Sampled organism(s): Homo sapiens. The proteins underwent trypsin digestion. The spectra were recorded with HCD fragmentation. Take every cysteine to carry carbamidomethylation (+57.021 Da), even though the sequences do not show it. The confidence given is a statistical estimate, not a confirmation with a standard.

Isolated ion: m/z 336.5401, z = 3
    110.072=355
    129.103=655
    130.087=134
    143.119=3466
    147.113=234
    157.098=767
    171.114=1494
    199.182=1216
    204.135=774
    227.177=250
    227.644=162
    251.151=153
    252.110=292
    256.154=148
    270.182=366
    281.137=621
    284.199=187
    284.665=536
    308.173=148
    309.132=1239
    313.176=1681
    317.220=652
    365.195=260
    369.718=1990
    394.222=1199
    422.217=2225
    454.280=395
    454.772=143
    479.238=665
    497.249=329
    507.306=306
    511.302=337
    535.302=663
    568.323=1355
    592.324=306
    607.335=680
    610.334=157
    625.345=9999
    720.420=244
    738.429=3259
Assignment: VGIIGGGHLGK (confidence 0.99)
PTMs: none
Chemical formula: C45H78N14O12
Theoretical neutral mass: 1006.5924 Da
Mass error: +6.0 ppm
Share of listed intensity explained: 82%
Protein's organism: Homo sapiens
Neutral mass: 1006.598 Da
Ion assignments: {"y1": 147.11, "y2": 204.14, "y3": 317.22, "y4": 454.28, "y4(2+)": 227.64, "y5": 511.30, "y5(2+)": 256.15, "y6": 568.32, "y6(2+)": 284.67, "y7": 625.35, "y7(2+)": 313.18, "y8": 738.43, "y8(2+)": 369.72, "y10(2+)": 454.77, "b2": 157.10, "b3": 270.18, "y1-17": 130.09, "a2": 129.10, "internal-GI-28": 143.12, "internal-GI": 171.11, "internal-II-28": 199.18, "internal-II": 227.18, "internal-HL": 251.15, "internal-GGH": 252.11, "internal-GII": 284.20, "internal-GHL": 308.17, "internal-GGGH": 309.13, "internal-GGHL": 365.20, "imm(H)": 110.07}